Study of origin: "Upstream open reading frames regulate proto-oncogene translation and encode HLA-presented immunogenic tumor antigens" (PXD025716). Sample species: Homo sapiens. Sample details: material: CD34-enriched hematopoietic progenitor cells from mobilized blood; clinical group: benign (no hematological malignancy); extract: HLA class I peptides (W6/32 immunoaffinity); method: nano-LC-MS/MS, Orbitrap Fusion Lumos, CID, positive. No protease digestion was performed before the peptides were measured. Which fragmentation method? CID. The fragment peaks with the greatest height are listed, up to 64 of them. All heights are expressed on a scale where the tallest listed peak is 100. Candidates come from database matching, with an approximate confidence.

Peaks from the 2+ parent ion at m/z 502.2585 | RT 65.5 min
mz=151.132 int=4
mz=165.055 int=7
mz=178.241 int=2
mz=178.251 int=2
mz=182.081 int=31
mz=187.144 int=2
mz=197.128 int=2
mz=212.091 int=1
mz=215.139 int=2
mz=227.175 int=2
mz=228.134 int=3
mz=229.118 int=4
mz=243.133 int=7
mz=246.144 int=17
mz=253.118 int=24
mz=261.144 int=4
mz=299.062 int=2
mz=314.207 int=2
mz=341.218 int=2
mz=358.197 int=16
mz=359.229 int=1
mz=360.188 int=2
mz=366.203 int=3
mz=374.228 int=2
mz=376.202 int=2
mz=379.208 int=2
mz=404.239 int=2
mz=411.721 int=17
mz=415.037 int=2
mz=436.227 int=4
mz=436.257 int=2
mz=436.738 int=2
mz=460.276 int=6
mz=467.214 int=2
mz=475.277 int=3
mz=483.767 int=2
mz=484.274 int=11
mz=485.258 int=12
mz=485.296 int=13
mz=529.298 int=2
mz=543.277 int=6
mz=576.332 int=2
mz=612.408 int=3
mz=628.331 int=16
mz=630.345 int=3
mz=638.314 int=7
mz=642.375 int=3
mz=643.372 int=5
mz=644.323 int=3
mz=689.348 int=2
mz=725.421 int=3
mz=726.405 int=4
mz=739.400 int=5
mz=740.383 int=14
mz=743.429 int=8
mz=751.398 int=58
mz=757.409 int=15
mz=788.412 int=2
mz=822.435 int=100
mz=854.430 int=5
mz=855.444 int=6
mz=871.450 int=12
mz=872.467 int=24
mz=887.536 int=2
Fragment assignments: 182.081 y1 +Y, 253.118 y2 +A, 366.203 y3 +L, 638.314 b6, 751.398 b7 +L, 822.435 b8 +A, 871.450 y8-H2O, 227.175 internal LL
ID: NPTDPLLAY - 99%
Mods: none
Chemical formula: C46H70N10O15
Share of listed intensity explained: 44%
Protein: Arginine-glutamic acid dipeptide repeats protein (RERE, Q9P2R6)
Species: Homo sapiens
Neutral mass: 1002.502 Da
Stretches of unproven order: N1-L6
Probable second peptide in the scan: TLVDNTINL, 2+, precursor 501.78. Ions: 215.139 b2, 246.144 y2, 314.207 b3, 359.229 y3, 460.276 y4, 543.277 b5, 644.323 b6, 689.348 y6, 757.409 b7, 788.412 y7